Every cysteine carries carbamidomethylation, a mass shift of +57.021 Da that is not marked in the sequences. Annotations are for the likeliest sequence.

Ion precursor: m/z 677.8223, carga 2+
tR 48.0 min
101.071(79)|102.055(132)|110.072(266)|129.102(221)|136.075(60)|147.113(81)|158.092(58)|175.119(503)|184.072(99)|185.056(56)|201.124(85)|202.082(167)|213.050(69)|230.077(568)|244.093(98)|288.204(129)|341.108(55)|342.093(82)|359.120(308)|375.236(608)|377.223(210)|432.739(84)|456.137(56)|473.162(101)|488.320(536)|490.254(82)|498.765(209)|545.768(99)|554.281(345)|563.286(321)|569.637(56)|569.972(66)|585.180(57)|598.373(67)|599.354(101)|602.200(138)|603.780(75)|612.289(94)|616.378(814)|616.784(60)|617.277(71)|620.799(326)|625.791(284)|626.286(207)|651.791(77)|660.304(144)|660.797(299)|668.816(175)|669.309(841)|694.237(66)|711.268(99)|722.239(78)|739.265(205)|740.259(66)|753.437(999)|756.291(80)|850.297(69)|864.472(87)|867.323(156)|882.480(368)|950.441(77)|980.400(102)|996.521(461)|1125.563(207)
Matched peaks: [(175.119, "y1+ +R"), (288.204, "y2+ +L"), (375.236, "y3+ +S"), (488.320, "y4+ +L"), (616.378, "y5+ +Q"), (753.437, "y6+ +H"), (377.223, "y6++"), (882.480, "y7+ +E"), (996.521, "y8+ +N"), (498.765, "y8++"), (1125.563, "y9+ +E"), (563.286, "y9++"), (620.799, "y10++ +D"), (230.077, "b2+ +ND"), (359.120, "b3+ +E"), (473.162, "b4+ +N"), (602.200, "b5+ +E"), (739.265, "b6+ +H"), (867.323, "b7+ +Q"), (980.400, "b8+ +L"), (158.092, "y1-NH3+"), (598.373, "y5-H2O+"), (599.354, "y5-NH3+"), (864.472, "y7-H2O+"), (432.739, "y7-H2O++"), (490.254, "y8-NH3++"), (554.281, "y9-H2O++"), (612.289, "y10-NH3++"), (213.050, "b2-NH3+"), (341.108, "b3-H2O+"), (342.093, "b3-NH3+"), (456.137, "b4-NH3+"), (585.180, "b5-NH3+"), (722.239, "b6-NH3+"), (850.297, "b7-NH3+"), (202.082, "a2+"), (711.268, "a6+"), (668.816, "p-H2O++"), (669.309, "p-NH3++"), (201.124, "internal LS"), (244.093, "internal EN"), (101.071, "imm Q"), (102.055, "imm E"), (110.072, "imm H")]
Sequence: NDENEHQLSLR - confident, 99%
Molecular formula: C54H87N19O22; Monoisotopic mass: 1353.6273 Da; Precursor mass error: +2.0 ppm; Share of listed intensity explained: 83%; Bond coverage: 10 of 10; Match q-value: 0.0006; Source protein: Nucleophosmin (NPM1, P06748); Residues: 35-45; Organism: Homo sapiens; Measured neutral mass: 1353.630 Da; Specificity: one end was not made by the enzyme; Order taken from the database: none

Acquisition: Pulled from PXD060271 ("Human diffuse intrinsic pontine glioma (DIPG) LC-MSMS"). Sample source (organism): Homo sapiens. The peptides come from proteins digested with trypsin. MS instrument: Q Exactive HF | fragmentation: HCD.